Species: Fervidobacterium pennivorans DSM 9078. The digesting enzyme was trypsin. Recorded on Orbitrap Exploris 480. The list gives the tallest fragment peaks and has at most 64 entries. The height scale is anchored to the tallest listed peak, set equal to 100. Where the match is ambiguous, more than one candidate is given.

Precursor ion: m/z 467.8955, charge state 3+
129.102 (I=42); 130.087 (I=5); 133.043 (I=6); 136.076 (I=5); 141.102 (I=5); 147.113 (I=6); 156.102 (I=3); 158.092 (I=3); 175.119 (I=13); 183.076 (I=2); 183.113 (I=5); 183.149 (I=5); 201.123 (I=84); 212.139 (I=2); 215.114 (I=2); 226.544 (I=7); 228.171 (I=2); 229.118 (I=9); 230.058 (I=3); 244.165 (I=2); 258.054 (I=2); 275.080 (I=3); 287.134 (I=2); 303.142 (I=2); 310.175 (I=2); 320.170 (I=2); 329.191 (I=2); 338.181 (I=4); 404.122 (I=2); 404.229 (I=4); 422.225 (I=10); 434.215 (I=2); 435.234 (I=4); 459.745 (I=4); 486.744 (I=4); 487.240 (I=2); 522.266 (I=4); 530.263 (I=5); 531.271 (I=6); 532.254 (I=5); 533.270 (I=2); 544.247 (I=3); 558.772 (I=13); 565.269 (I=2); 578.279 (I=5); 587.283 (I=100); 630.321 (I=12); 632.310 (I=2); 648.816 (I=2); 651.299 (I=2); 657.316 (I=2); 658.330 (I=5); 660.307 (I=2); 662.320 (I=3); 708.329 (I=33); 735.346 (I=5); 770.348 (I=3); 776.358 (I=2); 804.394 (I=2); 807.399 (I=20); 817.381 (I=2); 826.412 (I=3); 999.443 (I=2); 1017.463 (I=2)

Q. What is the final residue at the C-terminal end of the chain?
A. R (arginine).

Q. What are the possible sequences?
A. DLGGSEGRPEATGR (prob. 99%)

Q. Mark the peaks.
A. 158.09: y1-NH3; 175.12: y1; 201.12: a2; 215.11: y2-NH3; 229.12: b2; 404.23: y4; 422.23: y8^2; 486.74: y9^2; 530.26: y10^2; 533.27: y5; 558.77: y11^2; 578.28: y12-H2O^2; 587.28: y12^2; 630.32: y6; 826.41: y8-NH3

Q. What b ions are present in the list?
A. b2.

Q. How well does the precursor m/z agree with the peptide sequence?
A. The theoretical m/z is 467.8954, which gives an error of +0.2 ppm.